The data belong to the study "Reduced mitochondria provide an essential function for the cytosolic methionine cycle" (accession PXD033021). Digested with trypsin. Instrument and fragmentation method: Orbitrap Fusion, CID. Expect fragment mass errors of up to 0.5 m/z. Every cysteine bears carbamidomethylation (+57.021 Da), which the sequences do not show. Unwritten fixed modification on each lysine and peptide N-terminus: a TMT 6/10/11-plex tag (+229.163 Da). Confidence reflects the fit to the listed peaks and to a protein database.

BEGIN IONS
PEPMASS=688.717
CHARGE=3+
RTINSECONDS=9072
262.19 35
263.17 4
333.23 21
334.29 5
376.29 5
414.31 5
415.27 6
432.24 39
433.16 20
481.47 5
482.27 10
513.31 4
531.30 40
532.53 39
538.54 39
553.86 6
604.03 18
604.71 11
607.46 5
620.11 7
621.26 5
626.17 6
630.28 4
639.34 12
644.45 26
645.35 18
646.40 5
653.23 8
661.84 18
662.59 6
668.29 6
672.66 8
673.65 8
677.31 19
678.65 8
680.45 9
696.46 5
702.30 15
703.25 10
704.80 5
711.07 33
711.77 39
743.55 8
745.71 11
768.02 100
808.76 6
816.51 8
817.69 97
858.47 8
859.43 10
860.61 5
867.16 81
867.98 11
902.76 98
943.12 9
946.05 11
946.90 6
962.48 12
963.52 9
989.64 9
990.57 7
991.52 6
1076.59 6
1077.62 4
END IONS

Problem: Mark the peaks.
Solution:
| m/z | ion |
|---|---|
| 262.19 | y2 |
| 333.23 | y3 |
| 432.24 | y4 |
| 531.30 | y5 |
| 644.45 | y6 |
| 743.55 | y7 |
| 858.47 | y8 |
| 989.64 | y9 |
| 702.30 | b6 |
| 962.48 | b8 |
| 538.54 | b9^2+ |
| 604.03 | b10^2+ |
| 661.84 | b11^2+ |
| 711.07 | b12^2+ |
| 414.31 | y4-18 |
| 415.27 | y4-17 |
| 513.31 | y5-18 |
| 963.52 | b8 13C |

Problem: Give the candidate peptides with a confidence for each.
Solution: LGASGSPYLMDVLVVASR
Posterior probability: 99%

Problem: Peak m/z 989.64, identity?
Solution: Peak m/z 989.64 -> y9: the last 9 residues (MDVLVVASR), charge 1+.

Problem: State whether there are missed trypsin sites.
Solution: No site was missed.